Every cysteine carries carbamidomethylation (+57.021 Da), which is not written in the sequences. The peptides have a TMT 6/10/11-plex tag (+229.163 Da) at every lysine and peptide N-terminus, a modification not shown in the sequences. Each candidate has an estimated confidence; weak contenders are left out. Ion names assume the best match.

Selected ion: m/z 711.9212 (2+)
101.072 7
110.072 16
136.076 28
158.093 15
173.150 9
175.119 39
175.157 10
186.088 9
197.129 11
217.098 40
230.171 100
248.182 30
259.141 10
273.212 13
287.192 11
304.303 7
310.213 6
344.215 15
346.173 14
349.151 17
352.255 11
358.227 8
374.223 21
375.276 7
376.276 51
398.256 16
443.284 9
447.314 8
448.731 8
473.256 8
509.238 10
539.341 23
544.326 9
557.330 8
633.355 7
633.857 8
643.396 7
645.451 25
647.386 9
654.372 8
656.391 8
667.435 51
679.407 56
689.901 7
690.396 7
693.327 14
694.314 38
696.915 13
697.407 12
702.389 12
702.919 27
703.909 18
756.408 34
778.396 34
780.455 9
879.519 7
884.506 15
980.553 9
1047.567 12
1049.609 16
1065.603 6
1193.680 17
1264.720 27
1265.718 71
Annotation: y1 +K 376.276 | y4 +VAV 645.451 | y8 1049.609 | b1 +G 287.192 | b2 +S 374.223 | b6 778.396 | b9 +VAV 1047.567 | a3 443.284 | parent-H2O 2+ 702.919 | tag ion 230.171
Top hit: GSPAVDVAVK with a sodium ion in place of a proton (+21.982 Da); the site is not settled
Conf.: very weak
Precursor neutral mass: 1421.828 Da

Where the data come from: The sample comes from Rattus norvegicus. Sample details: material: adenohypophysis; multiplexed conditions: negative control and GnRH (gonadorelin) treated. The protease here was trypsin. MS instrument: Q Exactive HF | fragmentation: HCD.